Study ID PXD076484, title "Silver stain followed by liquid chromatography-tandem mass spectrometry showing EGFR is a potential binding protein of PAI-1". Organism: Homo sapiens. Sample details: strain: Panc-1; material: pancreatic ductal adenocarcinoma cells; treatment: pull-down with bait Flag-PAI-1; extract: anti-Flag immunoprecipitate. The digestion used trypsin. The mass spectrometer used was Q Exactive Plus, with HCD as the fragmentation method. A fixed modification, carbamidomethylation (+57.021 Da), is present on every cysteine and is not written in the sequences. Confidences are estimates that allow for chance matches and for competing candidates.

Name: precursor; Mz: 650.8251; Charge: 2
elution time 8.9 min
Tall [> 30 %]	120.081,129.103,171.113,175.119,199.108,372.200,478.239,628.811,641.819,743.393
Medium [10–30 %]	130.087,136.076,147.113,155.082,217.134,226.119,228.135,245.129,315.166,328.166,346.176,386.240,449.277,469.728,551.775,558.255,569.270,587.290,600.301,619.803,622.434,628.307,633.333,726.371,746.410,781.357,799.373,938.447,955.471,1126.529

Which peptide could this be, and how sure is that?
TPFPDSSTHRR (99%)

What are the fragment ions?
m/z 175.12: y1
m/z 743.39: y6
m/z 372.20: y6^2+
m/z 955.47: y8
m/z 478.24: y8^2+
m/z 551.78: y9^2+
m/z 600.30: y10^2+
m/z 199.11: b2
m/z 346.18: b3
m/z 558.26: b5
m/z 1126.53: b10
m/z 726.37: y6-NH3
m/z 938.45: y8-NH3
m/z 469.73: y8-NH3^2+
m/z 328.17: b3-H2O
m/z 171.11: a2
m/z 641.82: p-H2O^2+
m/z 217.13: internal-PF-CO
m/z 245.13: internal-PF
m/z 120.08: immonium F